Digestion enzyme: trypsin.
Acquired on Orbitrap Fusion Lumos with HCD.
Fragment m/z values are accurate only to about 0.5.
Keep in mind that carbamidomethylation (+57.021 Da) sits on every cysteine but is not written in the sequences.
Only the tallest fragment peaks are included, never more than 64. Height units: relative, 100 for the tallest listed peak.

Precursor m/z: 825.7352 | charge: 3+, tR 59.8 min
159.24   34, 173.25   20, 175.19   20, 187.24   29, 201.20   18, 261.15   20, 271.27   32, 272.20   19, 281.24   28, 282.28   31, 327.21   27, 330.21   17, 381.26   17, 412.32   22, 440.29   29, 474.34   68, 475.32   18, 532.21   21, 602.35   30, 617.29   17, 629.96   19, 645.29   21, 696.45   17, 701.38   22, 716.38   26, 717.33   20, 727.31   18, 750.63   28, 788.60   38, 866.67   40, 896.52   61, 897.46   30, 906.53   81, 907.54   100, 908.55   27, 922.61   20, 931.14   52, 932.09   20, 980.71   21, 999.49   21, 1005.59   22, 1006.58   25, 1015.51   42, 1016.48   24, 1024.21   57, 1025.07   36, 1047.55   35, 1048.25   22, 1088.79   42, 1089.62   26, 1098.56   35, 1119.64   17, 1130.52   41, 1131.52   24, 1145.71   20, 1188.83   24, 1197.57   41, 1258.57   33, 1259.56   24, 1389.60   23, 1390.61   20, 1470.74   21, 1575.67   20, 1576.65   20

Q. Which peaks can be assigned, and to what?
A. {"y1": 175.19, "b2": 187.24, "b3-H2O": 282.28, "y4": 474.34, "y4 iso1": 475.32, "y5": 602.35, "y11(2+)": 629.96, "y6": 701.38, "a7": 716.38, "b14-H2O(2+)": 750.63, "y13(2+)": 788.60, "y15(2+)": 866.67, "y16(2+)": 931.14, "y17(2+)": 980.71, "y9": 1015.51, "y9 iso1": 1016.48, "y18(2+)": 1024.21, "y19(2+)": 1088.79, "y10": 1130.52, "y10 iso1": 1131.52, "y21(2+)": 1188.83, "y11": 1258.57, "y11 iso1": 1259.56, "y12": 1389.60, "y12 iso1": 1390.61, "y13": 1575.67, "y13 iso1": 1576.65}

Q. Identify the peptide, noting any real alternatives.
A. VSLESVEGVWMKDGQEVQPSDR (99%)

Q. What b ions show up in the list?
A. b2.

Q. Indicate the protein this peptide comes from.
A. Titin (TTN, Q8WZ42), residues 2379 to 2400.